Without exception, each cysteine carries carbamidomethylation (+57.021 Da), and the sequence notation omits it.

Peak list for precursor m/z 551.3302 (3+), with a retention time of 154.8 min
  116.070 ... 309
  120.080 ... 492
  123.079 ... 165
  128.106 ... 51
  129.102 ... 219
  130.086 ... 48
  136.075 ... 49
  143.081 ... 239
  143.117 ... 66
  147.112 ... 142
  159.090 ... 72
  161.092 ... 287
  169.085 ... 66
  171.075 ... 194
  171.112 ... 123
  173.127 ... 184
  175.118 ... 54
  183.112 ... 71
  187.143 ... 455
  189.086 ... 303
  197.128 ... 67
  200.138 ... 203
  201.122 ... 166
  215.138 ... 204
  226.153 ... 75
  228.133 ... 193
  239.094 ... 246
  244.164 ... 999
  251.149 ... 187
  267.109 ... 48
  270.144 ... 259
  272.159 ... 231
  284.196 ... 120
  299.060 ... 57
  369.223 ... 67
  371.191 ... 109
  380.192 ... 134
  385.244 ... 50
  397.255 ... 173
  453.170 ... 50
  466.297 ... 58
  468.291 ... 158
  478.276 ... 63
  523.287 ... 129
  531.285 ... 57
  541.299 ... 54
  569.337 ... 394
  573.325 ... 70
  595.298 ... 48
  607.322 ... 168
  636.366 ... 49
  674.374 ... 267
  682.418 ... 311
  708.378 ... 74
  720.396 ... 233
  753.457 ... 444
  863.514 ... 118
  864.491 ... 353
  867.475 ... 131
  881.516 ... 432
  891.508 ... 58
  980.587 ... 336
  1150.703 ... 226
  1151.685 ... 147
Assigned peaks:
m/z 147.112: y1
m/z 397.255: y3
m/z 468.291: y4
m/z 569.337: y5
m/z 682.418: y6
m/z 753.457: y7
m/z 881.516: y8
m/z 980.587: y9
m/z 189.086: b2
m/z 129.102: y1-H2O
m/z 130.086: y1-NH3
m/z 863.514: y8-H2O
m/z 864.491: y8-NH3
m/z 171.075: b2-H2O
m/z 270.144: b3-H2O
m/z 371.191: b4-H2O
m/z 541.299: b6-H2O
m/z 161.092: a2
m/z 272.159: internal TIG
m/z 284.196: internal IGL
m/z 385.244: internal TIGL
Assignment: STVTIGLVQALTAHLK - near certain, 99%
Mods: none | Molecular formula: C74H130N20O22 | Monoisotopic mass: 1650.9669 Da | Precursor mass error: +1.2 ppm | Intensity explained: 41% | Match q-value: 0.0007 | Species: Mus musculus | Precursor neutral mass: 1650.969 Da | Residues the ladder does not order: S1-T2, V3-L7, H14-L15

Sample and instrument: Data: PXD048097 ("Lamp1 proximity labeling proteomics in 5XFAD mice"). The origin of the sample is Mus musculus. The enzyme used for digestion was trypsin. Mass spectrometer Q Exactive, fragmentation HCD.